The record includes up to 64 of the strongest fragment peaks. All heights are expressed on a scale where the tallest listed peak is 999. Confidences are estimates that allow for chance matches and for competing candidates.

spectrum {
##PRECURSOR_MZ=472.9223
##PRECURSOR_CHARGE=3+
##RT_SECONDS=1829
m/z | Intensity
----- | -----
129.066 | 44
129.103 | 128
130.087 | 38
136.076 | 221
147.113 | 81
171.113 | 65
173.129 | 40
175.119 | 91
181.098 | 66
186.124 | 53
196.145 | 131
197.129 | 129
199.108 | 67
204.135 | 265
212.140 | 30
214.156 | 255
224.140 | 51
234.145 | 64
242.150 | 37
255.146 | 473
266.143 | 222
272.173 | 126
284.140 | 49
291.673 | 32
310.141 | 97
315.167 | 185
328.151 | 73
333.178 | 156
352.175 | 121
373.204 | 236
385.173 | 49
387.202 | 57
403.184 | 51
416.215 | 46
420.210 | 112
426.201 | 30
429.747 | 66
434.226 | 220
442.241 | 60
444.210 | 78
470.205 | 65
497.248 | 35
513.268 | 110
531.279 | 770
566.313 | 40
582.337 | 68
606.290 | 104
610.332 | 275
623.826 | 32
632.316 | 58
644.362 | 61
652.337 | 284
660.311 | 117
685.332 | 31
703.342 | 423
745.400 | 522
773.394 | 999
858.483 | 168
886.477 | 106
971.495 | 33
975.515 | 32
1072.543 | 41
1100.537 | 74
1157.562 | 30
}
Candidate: LGN(+0.98)RPAYLPTEGK 99%
Calculated monoisotopic mass: 1415.7409 Da
Matched intensity: 63%
Marked peaks: b7 at 773.39; y5 at 531.28; a7 at 745.40; y12 2+ at 652.34; b6 at 610.33; y2 at 204.14; y5 2+ at 266.14; Imm-Y at 136.08; y4 at 434.23; y3-H2O at 315.17; a8 at 858.48; y3 at 333.18; y1-H2O at 129.10; y5-H2O at 513.27; b8 at 886.48; int PTE-H2O at 310.14; y1 at 147.11; int PTE at 328.15; a6 at 582.34; int PT at 199.11; int PT-H2O at 181.10; b2 at 171.11; y6 at 644.36; b4 at 442.24; b7 2+ at 387.20; y2-H2O at 186.12; int PTEG at 385.17; y4-H2O at 416.22; y10 2+ at 566.31; y1-NH3 at 130.09; y11 2+ at 623.83; y9 at 975.52

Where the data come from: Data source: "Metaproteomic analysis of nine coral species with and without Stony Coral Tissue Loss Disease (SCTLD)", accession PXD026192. Sample details: organism: Pseudodiploria clivosa; material: coral nubbin (tissue with skeleton). Digestion of the proteins employed trypsin. Data were collected on Orbitrap Fusion Lumos.